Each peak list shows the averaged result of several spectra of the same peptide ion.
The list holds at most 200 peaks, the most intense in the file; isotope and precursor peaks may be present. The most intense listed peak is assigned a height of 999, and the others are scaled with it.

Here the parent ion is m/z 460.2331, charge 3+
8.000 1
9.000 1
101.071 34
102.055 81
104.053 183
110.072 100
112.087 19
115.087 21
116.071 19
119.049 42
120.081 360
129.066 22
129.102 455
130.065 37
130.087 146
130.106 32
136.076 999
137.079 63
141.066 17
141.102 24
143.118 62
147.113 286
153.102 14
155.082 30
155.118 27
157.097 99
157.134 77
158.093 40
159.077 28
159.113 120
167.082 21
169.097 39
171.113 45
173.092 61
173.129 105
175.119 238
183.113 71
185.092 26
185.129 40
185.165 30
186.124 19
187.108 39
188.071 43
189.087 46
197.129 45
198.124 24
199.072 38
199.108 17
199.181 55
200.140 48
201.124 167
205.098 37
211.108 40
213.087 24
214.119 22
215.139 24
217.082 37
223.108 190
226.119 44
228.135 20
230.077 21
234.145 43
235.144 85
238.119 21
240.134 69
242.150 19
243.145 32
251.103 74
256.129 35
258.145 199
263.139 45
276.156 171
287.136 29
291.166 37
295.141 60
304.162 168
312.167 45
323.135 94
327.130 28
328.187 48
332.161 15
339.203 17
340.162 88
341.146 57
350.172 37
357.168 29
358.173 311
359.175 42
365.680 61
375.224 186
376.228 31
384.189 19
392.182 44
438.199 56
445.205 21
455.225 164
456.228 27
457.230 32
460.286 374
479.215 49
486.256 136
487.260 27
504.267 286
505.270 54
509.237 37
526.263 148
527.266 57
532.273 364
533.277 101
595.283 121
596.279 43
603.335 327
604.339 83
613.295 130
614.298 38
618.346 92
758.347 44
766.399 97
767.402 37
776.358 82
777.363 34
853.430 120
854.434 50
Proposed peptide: KNDPASYVEVEK (0.99)
Mods: none; Chemical formula: C60H95N15O22; From protein: 2',3'-cyclic-nucleotide 2'-phosphodiesterase/3'-nucleotidase (cpdB, P08331); Species: Escherichia coli; Residues whose order the peaks leave open: K1-N2
Fragment matches:
- 136.08: imm(Y)
- 129.10: y_1-H2O
- 603.34: y_5
- 358.17: b_3
- 147.11: y_1
- 504.27: y_4
- 258.15: y_2-H2O
- 223.11: internal SY-CO
- 375.22: y_3
- 276.16: y_2
- 455.23: b_4
- 526.26: b_5
- 130.09: y_1-NH3
- 486.26: y_4-H2O
- 613.30: b_6
- 595.28: b_6-H2O
- 853.43: y_7
- 766.40: y_6
- 340.16: b_3-H2O
- 235.14: internal YV-CO
- 604.34: y_5 isotope
- 776.36: b_7
- 102.06: imm(E)
- 251.10: internal SY
- 137.08: imm(Y) isotope
- 527.27: b_5 isotope
- 341.15: b_3-NH3
- 438.20: b_4-NH3
- 505.27: y_4 isotope
- 854.43: y_7 isotope
- 479.22: internal SYVE
- 328.19: internal VEV
- 263.14: internal YV
- 226.12: b_2-NH3
- 392.18: internal YVE
- 758.35: b_7-H2O
- 596.28: b_6-H2O isotope
- 359.18: b_3 isotope
- 169.10: internal PA
- 614.30: b_6 isotope
- 509.24: b_5-NH3
- 767.40: y_6 isotope
- 350.17: internal SYV
- 256.13: internal PAS
- 777.36: b_7 isotope
- 130.11: y_1-H2O isotope
- 243.15: b_2
- 457.23: internal VEVE
- 376.23: y_3 isotope
- 159.08: internal AS
- 327.13: internal NDP
- 456.23: b_4 isotope
- 487.26: y_4-H2O isotope
- 185.09: internal DP-CO
- 141.10: internal PA-CO
- 213.09: internal DP
- 238.12: internal PAS-H2O
- 230.08: internal ND
- 141.07: internal AS-H2O
- 332.16: internal SYV-H2O

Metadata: The sample was prepared from Escherichia coli. Fragmentation was done with HCD.